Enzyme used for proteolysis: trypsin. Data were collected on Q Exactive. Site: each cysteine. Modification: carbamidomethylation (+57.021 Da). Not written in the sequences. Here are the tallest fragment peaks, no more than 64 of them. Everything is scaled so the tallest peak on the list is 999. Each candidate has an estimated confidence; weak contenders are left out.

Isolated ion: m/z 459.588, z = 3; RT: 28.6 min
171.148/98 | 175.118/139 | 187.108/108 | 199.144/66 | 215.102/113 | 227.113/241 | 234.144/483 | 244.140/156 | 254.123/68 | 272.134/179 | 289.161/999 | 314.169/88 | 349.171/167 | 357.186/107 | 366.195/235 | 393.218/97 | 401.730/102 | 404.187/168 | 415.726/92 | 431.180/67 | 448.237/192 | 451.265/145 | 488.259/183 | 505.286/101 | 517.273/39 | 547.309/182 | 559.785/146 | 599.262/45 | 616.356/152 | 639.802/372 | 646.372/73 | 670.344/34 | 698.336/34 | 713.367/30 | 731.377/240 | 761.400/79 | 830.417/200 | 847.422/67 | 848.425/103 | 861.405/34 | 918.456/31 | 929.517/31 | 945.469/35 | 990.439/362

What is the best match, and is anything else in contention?
SRPFKDVVVDSK, probability 0.99

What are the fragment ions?
234.144 y2; 349.171 y3; 448.237 y4; 547.309 y5; 646.372 y6; 761.400 y7; 244.140 b2; 488.259 b4; 616.356 b5; 731.377 b6; 366.195 b6++; 415.726 b7++; 929.517 b8; 227.113 b2-NH3; 713.367 b6-H2O; 357.186 b6-H2O++; 314.169 int(DVV)
Likely co-fragmented peptide: VCNRPAYLDNR/3 at m/z 459.89, with 175.118 y1; 289.161 y2; 404.187 y3; 517.273 y4; 698.336 b6; 848.425 y7; 861.405 b7